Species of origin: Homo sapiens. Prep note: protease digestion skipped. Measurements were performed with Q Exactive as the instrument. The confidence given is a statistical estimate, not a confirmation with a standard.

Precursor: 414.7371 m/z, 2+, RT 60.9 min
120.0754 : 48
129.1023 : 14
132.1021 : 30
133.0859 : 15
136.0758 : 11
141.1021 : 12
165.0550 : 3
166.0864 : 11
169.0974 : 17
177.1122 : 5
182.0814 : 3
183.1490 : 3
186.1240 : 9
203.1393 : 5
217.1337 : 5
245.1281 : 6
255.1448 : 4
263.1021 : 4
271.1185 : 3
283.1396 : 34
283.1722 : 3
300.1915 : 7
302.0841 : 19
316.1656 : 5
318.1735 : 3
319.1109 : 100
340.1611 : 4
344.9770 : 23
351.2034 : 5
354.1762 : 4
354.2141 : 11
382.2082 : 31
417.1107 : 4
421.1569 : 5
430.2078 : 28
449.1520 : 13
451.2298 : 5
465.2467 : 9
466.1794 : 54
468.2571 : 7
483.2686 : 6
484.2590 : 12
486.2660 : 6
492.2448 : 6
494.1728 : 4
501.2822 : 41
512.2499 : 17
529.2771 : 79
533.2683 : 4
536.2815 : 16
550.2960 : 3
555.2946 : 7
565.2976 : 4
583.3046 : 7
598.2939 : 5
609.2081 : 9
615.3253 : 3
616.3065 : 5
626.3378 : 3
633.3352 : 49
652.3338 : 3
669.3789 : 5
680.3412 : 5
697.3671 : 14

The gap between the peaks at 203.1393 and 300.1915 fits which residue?
The gap equals 97.0522 and corresponds to proline (P), which has a residue mass of 97.0528.

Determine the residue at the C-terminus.
That is leucine or isoleucine (L/I).

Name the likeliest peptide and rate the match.
FPANVPAL
Probability correct: 99%

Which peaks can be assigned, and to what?
132.1021 [y1], 203.1393 [y2], 300.1915 [y3], 245.1281 [b2], 316.1656 [b3], 430.2078 [b4], 529.2771 [b5], 697.3671 [b7], 512.2499 [b5-NH3], 680.3412 [b7-NH3], 217.1337 [a2], 501.2822 [a5], 283.1396 [int. PAN], 382.2082 [int. PANV], 550.2960 [int. PANVPA]

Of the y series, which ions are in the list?
y1, y2 and y3.

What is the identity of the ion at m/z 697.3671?
m/z 697.3671 = b7; the first 7 residues (FPANVPA), charge 1+.

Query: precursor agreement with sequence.
Computed m/z 414.7343, giving +6.6 ppm error.

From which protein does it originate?
Period circadian protein homolog 2 (PER2, O15055), residues 609 to 616.